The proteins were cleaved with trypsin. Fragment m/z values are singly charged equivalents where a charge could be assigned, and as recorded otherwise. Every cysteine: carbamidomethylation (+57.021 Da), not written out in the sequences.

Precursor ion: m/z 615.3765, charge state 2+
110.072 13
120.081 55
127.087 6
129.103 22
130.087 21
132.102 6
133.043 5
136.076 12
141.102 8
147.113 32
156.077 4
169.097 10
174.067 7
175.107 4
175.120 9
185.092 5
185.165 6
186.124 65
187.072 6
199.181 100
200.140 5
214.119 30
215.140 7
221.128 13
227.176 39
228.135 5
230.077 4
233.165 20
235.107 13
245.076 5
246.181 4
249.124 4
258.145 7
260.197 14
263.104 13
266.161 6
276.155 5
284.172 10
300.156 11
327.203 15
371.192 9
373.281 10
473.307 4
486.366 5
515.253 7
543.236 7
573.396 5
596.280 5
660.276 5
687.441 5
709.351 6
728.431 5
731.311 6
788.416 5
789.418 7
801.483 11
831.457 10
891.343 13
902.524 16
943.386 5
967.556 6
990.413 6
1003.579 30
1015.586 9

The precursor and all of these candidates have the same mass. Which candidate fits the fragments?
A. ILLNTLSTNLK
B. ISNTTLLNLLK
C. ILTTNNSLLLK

Choose C, ILTTNNSLLLK.

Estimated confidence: near certain
Assignments: [(199.181, "a_2"), (227.176, "b_2"), (147.113, "y_1"), (1003.579, "y_9"), (129.103, "y_1-H2O"), (130.087, "y_1-NH3"), (902.524, "y_8"), (260.197, "y_2"), (801.483, "y_7"), (373.281, "y_3"), (687.441, "y_6"), (573.396, "y_5"), (486.366, "y_4")]